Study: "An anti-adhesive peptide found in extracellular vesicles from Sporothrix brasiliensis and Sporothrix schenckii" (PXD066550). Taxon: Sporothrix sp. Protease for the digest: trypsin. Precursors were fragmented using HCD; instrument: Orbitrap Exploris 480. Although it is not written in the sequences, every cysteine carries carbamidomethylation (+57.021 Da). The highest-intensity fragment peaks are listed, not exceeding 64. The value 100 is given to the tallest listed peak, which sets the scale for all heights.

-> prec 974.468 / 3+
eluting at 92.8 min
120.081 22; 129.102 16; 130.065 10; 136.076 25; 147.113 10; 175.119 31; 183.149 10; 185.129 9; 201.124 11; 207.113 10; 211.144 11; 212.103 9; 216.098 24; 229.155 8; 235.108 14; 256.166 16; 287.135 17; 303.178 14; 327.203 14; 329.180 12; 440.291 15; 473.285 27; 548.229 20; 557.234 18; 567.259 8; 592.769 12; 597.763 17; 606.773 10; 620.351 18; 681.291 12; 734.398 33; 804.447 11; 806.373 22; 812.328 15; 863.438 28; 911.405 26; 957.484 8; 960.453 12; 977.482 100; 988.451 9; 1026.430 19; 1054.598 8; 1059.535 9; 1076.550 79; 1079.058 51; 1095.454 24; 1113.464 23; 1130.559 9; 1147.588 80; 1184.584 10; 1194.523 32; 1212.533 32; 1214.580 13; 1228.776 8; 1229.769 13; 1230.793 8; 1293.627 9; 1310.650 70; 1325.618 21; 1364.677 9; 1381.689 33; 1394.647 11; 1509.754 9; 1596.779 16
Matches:
1. IDNSHNMVDSVLSQAYAVNENFGLQR (confident)
PTMs: none
Formula: C124H193N37O43S
Theoretical neutral mass: 2920.3774 Da
Backbone bonds with an ion: 18 of 25
Fragment ions: 120.081 (imm F) | 136.076 (imm Y) | 175.119 (y1) | 201.124 (a2) | 207.113 (int AY-CO) | 216.098 (int SQ) | 235.108 (int AY) | 287.135 (int SQA) | 303.178 (y2) | 329.180 (int LSQ) | 473.285 (y4) | 548.229 (b10-H2O²⁺) | 557.234 (b10²⁺) | 597.763 (b11-H2O²⁺) | 606.773 (b11²⁺) | 620.351 (y5) | 681.291 (b6) | 734.398 (y6) | 806.373 (b15²⁺) | 863.438 (y7) | 911.405 (b8) | 960.453 (y8-NH3) | 977.482 (y8) | 1026.430 (b9) | 1076.550 (y9) | 1095.454 (b10-H2O) | 1113.464 (b10) | 1130.559 (y10-NH3) | 1147.588 (y10) | 1194.523 (b11-H2O) | 1212.533 (b11) | 1293.627 (y11-NH3) | 1310.650 (y11) | 1325.618 (b12) | 1381.689 (y12) | 1394.647 (b13-H2O) | 1509.754 (y13) | 1596.779 (y14)